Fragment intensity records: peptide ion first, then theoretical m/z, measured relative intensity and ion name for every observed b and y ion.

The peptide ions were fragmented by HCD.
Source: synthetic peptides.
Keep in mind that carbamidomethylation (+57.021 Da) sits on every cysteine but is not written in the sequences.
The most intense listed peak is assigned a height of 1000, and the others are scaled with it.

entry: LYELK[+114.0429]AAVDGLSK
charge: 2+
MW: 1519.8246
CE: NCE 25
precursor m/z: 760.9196
Ion m/z, Int., Ion
147.113, 20, y1
234.145, 40, y2
277.155, 70, b2
347.229, 10, y3
404.250, 50, y4
406.197, 70, b3
519.281, 80, b4
558.325, 50, y10^2+
618.346, 50, y6
622.846, 90, y11^2+
689.383, 70, y7
704.378, 90, y12^2+
760.420, 620, y8
761.419, 1000, b5
832.456, 40, b6
903.493, 30, b7
1002.558, 140, y9
1115.642, 60, y10
1117.589, 30, b9
1174.610, 10, b10
1244.684, 80, y11
1287.694, 30, b11
1374.726, 10, b12

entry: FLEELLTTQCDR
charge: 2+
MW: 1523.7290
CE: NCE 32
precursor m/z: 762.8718
Ion m/z, Int., Ion
175.119, 200, y1
261.160, 470, b2
290.146, 40, y2
390.202, 220, b3
450.177, 110, y3
519.245, 210, b4
578.235, 160, y4
632.329, 80, b5
679.283, 390, y5
745.413, 20, b6
780.331, 1000, y6
893.415, 830, y7
1006.499, 390, y8
1135.541, 310, y9
1264.584, 390, y10
1377.668, 20, y11

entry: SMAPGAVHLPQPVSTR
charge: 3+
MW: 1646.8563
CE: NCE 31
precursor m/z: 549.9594
Ion m/z, Int., Ion
175.119, 40, y1
219.080, 730, b2
280.164, 70, y5^2+
290.117, 160, b3
363.199, 70, y3
392.719, 200, y7^2+
449.261, 40, y8^2+
517.791, 110, y9^2+
559.320, 500, y5
567.325, 40, y10^2+
602.844, 40, y11^2+
631.354, 210, y12^2+
679.881, 890, y13^2+
687.378, 40, y6
715.399, 380, y14^2+
784.431, 1000, y7
897.515, 190, y8
1034.574, 180, y9
1133.643, 20, y10
1261.701, 10, y12

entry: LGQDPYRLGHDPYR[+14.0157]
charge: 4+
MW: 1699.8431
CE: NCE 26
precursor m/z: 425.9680
Ion m/z, Int., Ion
171.113, 100, b2
189.135, 50, y1
225.129, 50, y3^2+
282.642, 20, y4^2+
299.171, 20, b3
351.172, 60, y5^2+
352.198, 30, y2
414.198, 40, b4
418.207, 20, b11^3+
429.891, 650, y10^3+
449.251, 690, y3
468.234, 130, y11^3+
504.913, 170, b13^3+
510.920, 60, y12^3+
511.251, 50, b5
514.275, 30, y8^2+
529.927, 770, y13^3+
564.278, 150, y4
595.807, 90, y9^2+
644.333, 1000, y10^2+
701.337, 20, y5
701.847, 610, y11^2+
758.358, 20, y6
871.442, 10, y7

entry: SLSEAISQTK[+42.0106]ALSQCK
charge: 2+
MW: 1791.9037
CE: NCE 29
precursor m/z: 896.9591
Ion m/z, Int., Ion
147.113, 10, y1
201.123, 130, b2
288.155, 70, b3
307.143, 150, y2
417.198, 90, b4
435.202, 80, y3
488.235, 270, b5
522.234, 480, y4
601.319, 50, b6
635.318, 210, y5
688.351, 30, b7
706.355, 280, y6
876.461, 180, y7
917.457, 20, b9
977.508, 300, y8
1087.563, 20, b10
1105.567, 190, y9
1192.599, 1000, y10
1305.683, 290, y11
1376.720, 130, y12